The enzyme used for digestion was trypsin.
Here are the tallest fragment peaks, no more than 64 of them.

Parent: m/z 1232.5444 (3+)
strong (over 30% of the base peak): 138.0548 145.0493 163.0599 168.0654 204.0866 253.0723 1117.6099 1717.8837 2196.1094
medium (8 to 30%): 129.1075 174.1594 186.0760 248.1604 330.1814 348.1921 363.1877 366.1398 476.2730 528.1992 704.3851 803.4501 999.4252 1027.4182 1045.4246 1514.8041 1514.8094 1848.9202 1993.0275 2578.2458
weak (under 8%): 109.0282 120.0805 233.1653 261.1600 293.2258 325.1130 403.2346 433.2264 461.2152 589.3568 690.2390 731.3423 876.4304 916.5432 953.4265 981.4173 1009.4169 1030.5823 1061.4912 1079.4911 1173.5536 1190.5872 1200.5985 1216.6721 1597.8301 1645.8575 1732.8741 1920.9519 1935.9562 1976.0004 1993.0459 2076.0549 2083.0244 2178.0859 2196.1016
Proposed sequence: FISMPSN(+1702.58)VSNIVDLLDTK (very likely)
Modified residues: an N-glycan of composition HexNAc2Hex8 on N7
Theoretical neutral mass: 3694.6051 Da
Mass error: +1.7 ppm
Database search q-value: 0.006
Observed mass: 3694.611 Da
Order taken from the database: F1-I2, P5-N7, T17-K18
Assigned peaks: 120.0805 [imm. F]; 138.0548 [HexNAc fragment]; 168.0654 [HexNAc-2H2O]; 186.0760 [HexNAc-H2O]; 204.0866 [HexNAc]; 233.1653 [a2+]; 248.1604 [y2+]; 261.1600 [b2+]; 330.1814 [b3-H2O+]; 348.1921 [b3+]; 363.1877 [y3+]; 366.1398 [HexHexNAc]; 461.2152 [b4-H2O+]; 476.2730 [y4+]; 528.1992 [Hex2HexNAc]; 589.3568 [y5+]; 704.3851 [y6+]; 803.4501 [y7+]; 876.4304 [b8+]; 916.5432 [y8+]; 1030.5823 [y9+]; 1117.6099 [y10+]; 1173.5536 [b11-NH3+]; 1190.5872 [b11+]; 1216.6721 [y11+]; 1514.8041 [y14+]; 1645.8575 [y15+]; 1732.8741 [y16+]; 1993.0275 [Y0+]; 2196.1094 [Y1+]